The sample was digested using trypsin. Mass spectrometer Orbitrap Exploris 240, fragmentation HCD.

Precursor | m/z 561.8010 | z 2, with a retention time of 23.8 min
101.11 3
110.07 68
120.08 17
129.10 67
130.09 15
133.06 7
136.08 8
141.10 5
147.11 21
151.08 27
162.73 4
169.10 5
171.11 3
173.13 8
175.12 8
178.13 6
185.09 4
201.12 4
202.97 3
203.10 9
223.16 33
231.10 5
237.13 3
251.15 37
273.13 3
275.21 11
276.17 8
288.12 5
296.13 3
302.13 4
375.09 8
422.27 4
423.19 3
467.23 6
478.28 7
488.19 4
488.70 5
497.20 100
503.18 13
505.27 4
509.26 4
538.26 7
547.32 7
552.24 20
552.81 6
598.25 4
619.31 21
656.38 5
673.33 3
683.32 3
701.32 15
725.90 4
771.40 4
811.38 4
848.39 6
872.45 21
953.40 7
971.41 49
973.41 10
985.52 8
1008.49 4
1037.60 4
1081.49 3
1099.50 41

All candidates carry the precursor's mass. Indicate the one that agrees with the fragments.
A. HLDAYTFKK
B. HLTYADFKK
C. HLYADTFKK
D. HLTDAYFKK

D, which is HLTDAYFKK. b and y ions matched: 8 for A, 9 for B, 8 for C and 12 for D.

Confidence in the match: confident
Peak annotations: 147.11: y1; 275.21: y2; 422.27: y3; 656.38: y5; 771.40: y6; 872.45: y7; 985.52: y8; 251.15: b2; 467.23: b4; 538.26: b5; 701.32: b6; 848.39: b7; 129.10: y1-H2O; 130.09: y1-NH3; 683.32: b6-H2O; 223.16: a2; 673.33: a6; 288.12: internal TDA; 497.20: internal DAYF; 101.11: Imm-K; 110.07: Imm-H; 120.08: Imm-F; 136.08: Imm-Y